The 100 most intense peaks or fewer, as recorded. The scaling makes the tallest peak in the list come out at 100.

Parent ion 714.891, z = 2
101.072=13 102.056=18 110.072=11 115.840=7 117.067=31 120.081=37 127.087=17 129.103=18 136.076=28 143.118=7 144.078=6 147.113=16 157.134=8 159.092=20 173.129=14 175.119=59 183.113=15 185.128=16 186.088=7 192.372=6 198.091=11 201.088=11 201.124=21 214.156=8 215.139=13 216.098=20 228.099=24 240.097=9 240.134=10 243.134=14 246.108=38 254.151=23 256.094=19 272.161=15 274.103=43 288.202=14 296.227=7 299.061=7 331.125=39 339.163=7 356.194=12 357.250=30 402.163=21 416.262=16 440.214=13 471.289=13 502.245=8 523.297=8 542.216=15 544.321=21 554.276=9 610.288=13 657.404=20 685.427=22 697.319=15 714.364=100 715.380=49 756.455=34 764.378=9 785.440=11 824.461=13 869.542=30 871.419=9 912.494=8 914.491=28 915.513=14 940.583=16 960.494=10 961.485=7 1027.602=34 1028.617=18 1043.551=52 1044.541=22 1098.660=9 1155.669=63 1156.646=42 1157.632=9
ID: SE(+57.02)GASALATINPLK
Confidence: tentative
Next best: (+57.02)-SEGASALATINPLK (speculative)
Localization is not certain.
Observed mass: 1427.767 Da
Ion assignments (first sequence):
129.103	y1-H2O
147.113	y1
216.098	int(GAS)
246.108	a2
254.151	int(SAL-H2O)
256.094	b2-H2O
272.161	int(SAL)
274.103	b2
331.125	b3
357.250	y3
402.163	b4
471.289	y4
542.216	b6-H2O
685.427	y6
756.455	y7
869.542	y8
940.583	y9
1027.602	y10
1098.660	y11
1155.669	y12

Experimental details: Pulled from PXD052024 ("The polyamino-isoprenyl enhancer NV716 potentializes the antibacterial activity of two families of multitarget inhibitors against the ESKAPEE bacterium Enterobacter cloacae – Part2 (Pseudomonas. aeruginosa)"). The sample comes from Pseudomonas aeruginosa BWHPSA046. Sample details: strain: PAO1; material: total cell lysate; extract: streptavidin enrichment of desthiobiotin-clicked proteins. Peptides were generated by digestion with trypsin. Instrument: Q Exactive Plus. Fragments with a clear isotope pattern were recalculated as singly charged ions.